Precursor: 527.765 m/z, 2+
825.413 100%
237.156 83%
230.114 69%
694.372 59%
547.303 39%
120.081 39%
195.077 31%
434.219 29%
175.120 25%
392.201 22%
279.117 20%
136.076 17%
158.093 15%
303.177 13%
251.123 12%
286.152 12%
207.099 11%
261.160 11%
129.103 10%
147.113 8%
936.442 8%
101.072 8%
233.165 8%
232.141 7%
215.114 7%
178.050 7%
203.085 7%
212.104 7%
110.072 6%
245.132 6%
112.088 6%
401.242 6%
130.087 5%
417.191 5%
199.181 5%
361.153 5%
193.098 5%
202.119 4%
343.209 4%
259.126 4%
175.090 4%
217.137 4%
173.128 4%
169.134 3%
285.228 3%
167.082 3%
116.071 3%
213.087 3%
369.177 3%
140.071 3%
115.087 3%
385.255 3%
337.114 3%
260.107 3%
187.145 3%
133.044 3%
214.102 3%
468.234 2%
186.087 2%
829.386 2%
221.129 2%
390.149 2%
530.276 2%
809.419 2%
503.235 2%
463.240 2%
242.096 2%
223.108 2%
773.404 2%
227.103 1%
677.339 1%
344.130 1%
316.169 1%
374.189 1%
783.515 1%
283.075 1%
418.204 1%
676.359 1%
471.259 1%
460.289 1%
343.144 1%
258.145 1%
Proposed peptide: TQMFLMAGR (0.99)
Chemical formula: C45H75N13O12S2 | Intensity explained: 67% | Bond coverage: 7 of 8 | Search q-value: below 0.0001 | Residues the ladder does not order: T1-Q2
Ion assignments: {"y7": 825.413, "b2": 230.114, "y6": 694.372, "y5": 547.303, "immonium F": 120.081, "y4": 434.219, "y1": 175.120, "int(MFL)": 392.201, "int(MF)": 279.117, "y1-NH3": 158.093, "y3": 303.177, "int(MF-CO)": 251.123, "y3-NH3": 286.152, "int(FL)": 261.160, "y8-NH3": 936.442, "immonium Q": 101.072, "int(FL-CO)": 233.165, "y2": 232.141, "y2-NH3": 215.114, "int(MA)": 203.085, "b2-H2O": 212.104, "int(LM)": 245.132, "immonium R-NH3": 112.088, "y4-NH3": 417.191, "b3": 361.153, "a2": 202.119, "int(MA-CO)": 175.090, "int(LM-CO)": 217.137, "b2-NH3": 213.087, "int(QM)": 260.107, "y5-NH3": 530.276, "int(FLMA)": 463.240, "b3-NH3": 344.130, "int(LMA)": 316.169, "b3-H2O": 343.144}

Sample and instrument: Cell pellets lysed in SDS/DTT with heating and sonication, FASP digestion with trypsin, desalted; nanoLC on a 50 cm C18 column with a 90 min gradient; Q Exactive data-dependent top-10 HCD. Recorded for this sample: material: cell pellet. Cleaved with trypsin. These spectra were measured on Q Exactive.